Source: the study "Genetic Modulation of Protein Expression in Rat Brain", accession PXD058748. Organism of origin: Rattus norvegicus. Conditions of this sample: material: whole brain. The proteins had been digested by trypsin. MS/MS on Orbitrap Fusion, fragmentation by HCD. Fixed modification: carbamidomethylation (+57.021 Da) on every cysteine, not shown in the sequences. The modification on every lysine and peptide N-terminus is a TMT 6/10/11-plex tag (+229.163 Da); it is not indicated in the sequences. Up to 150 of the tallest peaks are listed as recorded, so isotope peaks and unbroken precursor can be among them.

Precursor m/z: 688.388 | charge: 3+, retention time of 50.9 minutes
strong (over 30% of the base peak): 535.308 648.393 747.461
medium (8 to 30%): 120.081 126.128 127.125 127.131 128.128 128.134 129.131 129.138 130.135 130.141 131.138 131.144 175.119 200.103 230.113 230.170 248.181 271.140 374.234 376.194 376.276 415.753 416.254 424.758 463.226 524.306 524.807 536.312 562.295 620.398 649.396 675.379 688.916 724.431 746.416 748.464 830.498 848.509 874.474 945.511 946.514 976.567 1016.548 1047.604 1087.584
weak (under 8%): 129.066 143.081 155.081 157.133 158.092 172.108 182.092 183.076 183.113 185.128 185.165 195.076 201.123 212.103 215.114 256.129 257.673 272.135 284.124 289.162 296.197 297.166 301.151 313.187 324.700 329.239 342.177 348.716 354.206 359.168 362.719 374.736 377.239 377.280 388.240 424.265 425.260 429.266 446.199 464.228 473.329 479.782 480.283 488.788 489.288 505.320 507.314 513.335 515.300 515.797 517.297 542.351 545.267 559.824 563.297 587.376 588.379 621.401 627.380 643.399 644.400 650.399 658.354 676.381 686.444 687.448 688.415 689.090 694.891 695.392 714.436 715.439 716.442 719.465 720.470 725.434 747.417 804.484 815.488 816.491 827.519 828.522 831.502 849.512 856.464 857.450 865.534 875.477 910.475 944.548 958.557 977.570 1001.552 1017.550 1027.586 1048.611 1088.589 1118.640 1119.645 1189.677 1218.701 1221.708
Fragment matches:
  175.119 y1
  289.162 y3
  376.194 y4
  463.226 y5
  562.295 y6
  675.379 y7
  746.416 y8
  874.474 y9
  945.511 y10
  1016.548 y11
  1087.584 y12
  388.240 b2
  535.308 b3
  648.393 b4
  747.461 b5
  848.509 b6
  976.567 b7
  1047.604 b8
  1118.640 b9
  1189.677 b10
  158.092 y1-NH3
  215.114 y2-NH3
  272.135 y3-NH3
  359.168 y4-NH3
  446.199 y5-NH3
  545.267 y6-NH3
  658.354 y7-NH3
  856.464 y9-H2O
  857.450 y9-NH3
  517.297 b3-H2O
  830.498 b6-H2O
  958.557 b7-H2O
  507.314 a3
  620.398 a4
  719.465 a5
  143.081 int. AA
  157.133 int. AL-CO
  172.108 int. QA-CO
  183.113 int. VT-H2O
  185.128 int. AL
  200.103 int. QA
  201.123 int. VT
  212.103 int. TQ-H2O
  230.113 int. TQ
  271.140 int. QAA
  301.151 int. TQA
  313.187 int. QAL
  342.177 int. QAAA
  120.081 immonium F
  230.170 tag ion
  126.128 reporter ion
  127.125 reporter ion
  127.131 reporter ion
  128.128 reporter ion
  128.134 reporter ion
  129.131 reporter ion
  129.138 reporter ion
  130.135 reporter ion
  130.141 reporter ion
  131.138 reporter ion
  131.144 reporter ion
  464.228 y5 M+1
  536.312 b3 M+1
  563.297 y6 M+1
  621.401 a4 M+1
  649.396 b4 M+1
  650.399 b4 M+2
  676.381 y7 M+1
  720.470 a5 M+1
  747.417 y8 M+1
  748.464 b5 M+1
  831.502 b6-H2O M+1
  849.512 b6 M+1
  875.477 y9 M+1
  946.514 y10 M+1
  977.570 b7 M+1
  1017.550 y11 M+1
  1048.611 b8 M+1
  1088.589 y12 M+1
  1119.645 b9 M+1
Interpretation: GTFLVTQAAAQALVSSGGR - very high
Backbone bonds with an ion: 16 of 18; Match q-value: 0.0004; Protein: (3R)-3-hydroxyacyl-CoA dehydrogenase (Hsd17b8, Q6MGB5); Protein's organism: Rattus norvegicus; Residues whose order the peaks leave open: G1-T2
Probable second peptide in the scan: QAITALLNVQSGMEK, 3+, precursor 687.73. Ions: y1 376.276, b2 429.266, y2 505.320, b3 542.351, b4 643.399, b5 714.436, b6 827.519